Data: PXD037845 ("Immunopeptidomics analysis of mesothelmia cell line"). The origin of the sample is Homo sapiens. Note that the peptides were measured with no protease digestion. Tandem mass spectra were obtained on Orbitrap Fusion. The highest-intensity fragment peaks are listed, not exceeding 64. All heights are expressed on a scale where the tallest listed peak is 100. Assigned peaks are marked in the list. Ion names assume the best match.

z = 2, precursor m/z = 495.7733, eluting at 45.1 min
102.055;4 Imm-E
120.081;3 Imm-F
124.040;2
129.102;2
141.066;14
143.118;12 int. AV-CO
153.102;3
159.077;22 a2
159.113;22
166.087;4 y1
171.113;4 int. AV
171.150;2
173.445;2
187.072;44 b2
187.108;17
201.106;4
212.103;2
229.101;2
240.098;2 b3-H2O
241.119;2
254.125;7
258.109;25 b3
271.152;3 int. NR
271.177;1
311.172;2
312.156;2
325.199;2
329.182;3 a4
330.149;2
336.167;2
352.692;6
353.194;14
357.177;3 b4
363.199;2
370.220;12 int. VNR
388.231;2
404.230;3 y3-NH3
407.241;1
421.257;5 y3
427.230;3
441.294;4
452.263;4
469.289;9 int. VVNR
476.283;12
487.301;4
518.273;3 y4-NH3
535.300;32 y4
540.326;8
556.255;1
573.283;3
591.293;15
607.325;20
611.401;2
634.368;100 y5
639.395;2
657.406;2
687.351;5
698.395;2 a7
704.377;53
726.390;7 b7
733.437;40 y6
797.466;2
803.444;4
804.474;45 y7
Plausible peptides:
  GEAVVNRVF, firm, 99%
PTMs: none | Chemical formula: C44H71N13O13 | Theoretical neutral mass: 989.5294 Da | Precursor mass error: +2.6 ppm | From protein: Proteasome subunit beta type-9 (PSMB9, P28065) | Observed mass: 989.532 Da | Residues the ladder does not order: G1-E2